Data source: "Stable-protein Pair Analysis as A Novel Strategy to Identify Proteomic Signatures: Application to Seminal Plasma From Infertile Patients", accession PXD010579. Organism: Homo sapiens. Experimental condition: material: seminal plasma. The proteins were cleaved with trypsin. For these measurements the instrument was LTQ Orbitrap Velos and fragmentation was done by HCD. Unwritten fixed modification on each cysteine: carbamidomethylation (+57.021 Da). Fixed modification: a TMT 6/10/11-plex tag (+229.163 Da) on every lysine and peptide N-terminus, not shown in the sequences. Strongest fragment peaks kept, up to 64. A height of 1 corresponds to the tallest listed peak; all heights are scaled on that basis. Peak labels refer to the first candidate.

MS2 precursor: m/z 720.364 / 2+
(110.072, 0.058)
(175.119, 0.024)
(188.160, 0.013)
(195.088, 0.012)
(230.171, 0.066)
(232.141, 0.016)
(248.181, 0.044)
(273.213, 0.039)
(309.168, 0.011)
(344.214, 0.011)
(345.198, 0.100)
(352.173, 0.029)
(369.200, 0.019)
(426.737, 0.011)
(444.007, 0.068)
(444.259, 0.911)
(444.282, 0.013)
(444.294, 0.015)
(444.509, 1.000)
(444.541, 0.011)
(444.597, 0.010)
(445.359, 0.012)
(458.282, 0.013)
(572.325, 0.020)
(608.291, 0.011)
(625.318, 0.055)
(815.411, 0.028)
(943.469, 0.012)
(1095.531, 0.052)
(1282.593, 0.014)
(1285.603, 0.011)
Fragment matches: y1 +R at 175.119, y2 +G at 232.141, y3 +H at 369.200, y5 +QQ at 625.318, y9 at 1095.531, b1 +N[Deamidated] at 345.198, b2 +L at 458.282, b3 +N at 572.325, b5 +QD at 815.411, b6 +Q at 943.469, y3-NH3 at 352.173, y5-NH3 at 608.291, immonium H at 110.072, tag ion at 230.171
Rank 1: N[Deamidated]LNQDQQHGR
Probability: 99%
Mods: deamidation on N1 | Share of listed intensity explained: 19% | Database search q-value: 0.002 | Protein match: Semenogelin-1 (SEMG1, P04279) | Position in protein: 272-281 | Taxon: Homo sapiens | Order not fixed by the main ion series: Q4-D5